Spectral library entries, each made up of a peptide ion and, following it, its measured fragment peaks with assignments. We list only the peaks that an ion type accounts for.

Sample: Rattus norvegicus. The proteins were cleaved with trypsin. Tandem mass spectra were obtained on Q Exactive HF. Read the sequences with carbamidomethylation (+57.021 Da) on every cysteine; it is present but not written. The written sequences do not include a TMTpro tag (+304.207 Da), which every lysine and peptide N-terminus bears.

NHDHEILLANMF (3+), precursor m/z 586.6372
110.071 [17.0] [imm. H]; 120.081 [33.2] [imm. F]; 166.086 [13.0] [y1]; 297.127 [3.4] [y2];
305.214 [3.9] [tag ion]; 460.220 [4.3] [b5-H2O++]; 556.317 [2.8] [b2]; 671.343 [17.0] [b3];
780.407 [10.3] [a4]; 808.402 [24.2] [b4]; 909.450 [15.1] [a5]; 920.422 [3.6] [b5-NH3];
937.444 [100.0] [b5]; 1022.534 [23.9] [a6]; 1032.514 [6.3] [b6-H2O]; 1050.528 [86.2] [b6];
1135.617 [11.4] [a7]; 1145.596 [3.7] [b7-H2O]; 1163.613 [63.6] [b7]; 1248.702 [2.7] [a8];
1276.697 [16.0] [b8]; 1347.734 [5.8] [b9]
Probability correct: 99%

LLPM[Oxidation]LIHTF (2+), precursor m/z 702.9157
110.071 [100.0] [imm. H]; 120.081 [14.9] [imm. F]; 239.114 [19.9] [int(HT)]; 245.095 [10.9] [int(PM[Oxidation])];
251.150 [7.0] [int(IH)]; 267.135 [6.0] [y2]; 305.215 [12.4] [tag ion]; 358.180 [6.4] [int(LPM[Oxidation])];
386.183 [30.9] [y3-H2O]; 390.304 [11.3] [a1]; 404.193 [22.3] [y3]; 418.299 [44.3] [b1];
531.383 [99.1] [b2]; 628.436 [15.8] [b3]; 711.473 [32.0] [b4-CH4SO]; 775.471 [53.6] [b4];
824.557 [17.5] [b5-CH4SO]; 888.555 [13.3] [b5]; 937.641 [11.9] [b6-CH4SO]; 1001.640 [21.6] [b6]
Probability correct: 98%